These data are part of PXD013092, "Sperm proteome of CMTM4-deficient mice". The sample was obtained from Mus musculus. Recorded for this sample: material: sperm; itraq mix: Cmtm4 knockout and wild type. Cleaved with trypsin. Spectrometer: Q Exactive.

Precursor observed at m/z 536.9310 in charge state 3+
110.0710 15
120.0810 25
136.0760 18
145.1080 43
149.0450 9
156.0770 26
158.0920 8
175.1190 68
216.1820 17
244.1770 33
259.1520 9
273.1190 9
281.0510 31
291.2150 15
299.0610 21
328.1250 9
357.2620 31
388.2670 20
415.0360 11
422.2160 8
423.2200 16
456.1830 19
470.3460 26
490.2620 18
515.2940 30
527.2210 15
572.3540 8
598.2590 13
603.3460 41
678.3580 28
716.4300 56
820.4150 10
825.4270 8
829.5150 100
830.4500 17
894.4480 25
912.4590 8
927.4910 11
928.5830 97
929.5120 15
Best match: (+144.10)-LQEYFSVAAGAGDH
P(correct): 99%
Mods: an iTRAQ 4-plex tag on the N-terminus
Calculated monoisotopic mass: 1607.7702 Da
Mass error: +0.6 ppm
Share of listed intensity explained: 29%
Protein: Inosine triphosphate pyrophosphatase (Itpa, Q9D892)
Position in protein: 185-198
Taxon: Mus musculus
Ions assigned:
156.0770 y1 +H
328.1250 y3 +GD
456.1830 y5 +GA
527.2210 y6 +A
598.2590 y7 +A
515.2940 b3 +(+144.10)-LQE
678.3580 b4 +Y
825.4270 b5 +F
912.4590 b6 +S
894.4480 b6-H2O
110.0710 H immonium
120.0810 F immonium
136.0760 Y immonium
145.1080 cleaved tag